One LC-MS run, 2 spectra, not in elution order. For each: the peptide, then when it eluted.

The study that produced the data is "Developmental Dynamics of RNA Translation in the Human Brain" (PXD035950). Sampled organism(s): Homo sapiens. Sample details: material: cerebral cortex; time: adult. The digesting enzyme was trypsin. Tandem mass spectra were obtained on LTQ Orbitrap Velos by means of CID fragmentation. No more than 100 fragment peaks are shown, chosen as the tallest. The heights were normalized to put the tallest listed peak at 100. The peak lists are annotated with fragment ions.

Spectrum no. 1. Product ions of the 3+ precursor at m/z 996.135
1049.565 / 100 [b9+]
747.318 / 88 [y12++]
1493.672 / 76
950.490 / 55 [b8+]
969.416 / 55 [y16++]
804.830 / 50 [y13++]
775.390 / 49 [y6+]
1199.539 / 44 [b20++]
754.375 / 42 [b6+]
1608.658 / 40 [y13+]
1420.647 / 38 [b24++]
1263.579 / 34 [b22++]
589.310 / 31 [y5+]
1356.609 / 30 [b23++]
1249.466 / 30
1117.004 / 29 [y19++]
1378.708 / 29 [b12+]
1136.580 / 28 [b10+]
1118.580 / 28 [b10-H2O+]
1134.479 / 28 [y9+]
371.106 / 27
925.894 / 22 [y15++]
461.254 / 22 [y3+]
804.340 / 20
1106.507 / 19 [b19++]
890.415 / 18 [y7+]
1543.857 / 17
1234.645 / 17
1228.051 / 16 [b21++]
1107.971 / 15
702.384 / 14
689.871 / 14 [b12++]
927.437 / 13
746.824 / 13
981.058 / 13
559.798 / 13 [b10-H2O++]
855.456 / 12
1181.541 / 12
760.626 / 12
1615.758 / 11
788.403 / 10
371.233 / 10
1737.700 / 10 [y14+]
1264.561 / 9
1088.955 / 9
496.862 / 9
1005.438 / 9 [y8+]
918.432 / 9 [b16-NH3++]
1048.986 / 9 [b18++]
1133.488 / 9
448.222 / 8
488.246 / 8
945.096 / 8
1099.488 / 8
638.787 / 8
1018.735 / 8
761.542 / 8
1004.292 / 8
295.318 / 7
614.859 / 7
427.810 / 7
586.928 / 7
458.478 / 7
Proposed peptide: SFIKDYPVVSIEDPFDQ[+0.9840]DDWGAWQK, 0.95
RT (min): 69.2

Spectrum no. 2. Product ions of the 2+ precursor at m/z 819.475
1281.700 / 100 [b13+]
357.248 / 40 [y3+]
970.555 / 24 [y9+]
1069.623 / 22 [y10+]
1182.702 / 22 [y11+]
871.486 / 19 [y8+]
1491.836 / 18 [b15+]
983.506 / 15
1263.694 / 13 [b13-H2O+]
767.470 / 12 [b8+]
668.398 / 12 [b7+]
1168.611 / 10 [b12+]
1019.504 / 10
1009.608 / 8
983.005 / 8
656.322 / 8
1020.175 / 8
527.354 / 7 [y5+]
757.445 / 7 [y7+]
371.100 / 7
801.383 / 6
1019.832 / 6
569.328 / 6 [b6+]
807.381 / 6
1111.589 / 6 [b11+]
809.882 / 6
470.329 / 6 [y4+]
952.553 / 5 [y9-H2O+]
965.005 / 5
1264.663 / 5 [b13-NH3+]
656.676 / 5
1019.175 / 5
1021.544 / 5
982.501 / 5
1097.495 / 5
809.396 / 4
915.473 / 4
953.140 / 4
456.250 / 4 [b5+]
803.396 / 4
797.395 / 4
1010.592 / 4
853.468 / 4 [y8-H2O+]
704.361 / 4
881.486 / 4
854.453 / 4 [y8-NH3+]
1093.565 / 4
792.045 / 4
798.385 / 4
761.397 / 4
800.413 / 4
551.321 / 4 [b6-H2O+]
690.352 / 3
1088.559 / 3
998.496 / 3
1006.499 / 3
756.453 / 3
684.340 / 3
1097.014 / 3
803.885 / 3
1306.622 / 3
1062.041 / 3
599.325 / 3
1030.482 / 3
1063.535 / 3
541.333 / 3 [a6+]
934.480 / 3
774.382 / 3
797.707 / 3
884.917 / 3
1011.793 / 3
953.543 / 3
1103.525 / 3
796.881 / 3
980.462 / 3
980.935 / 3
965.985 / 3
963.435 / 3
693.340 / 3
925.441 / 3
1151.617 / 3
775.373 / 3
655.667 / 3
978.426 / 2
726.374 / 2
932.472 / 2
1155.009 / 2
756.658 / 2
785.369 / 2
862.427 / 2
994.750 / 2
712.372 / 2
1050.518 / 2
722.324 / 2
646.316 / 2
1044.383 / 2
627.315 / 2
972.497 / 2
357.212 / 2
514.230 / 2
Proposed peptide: GVQ[+0.9840]GIIVVNTEGIPIK, 0.95
RT (min): 59.5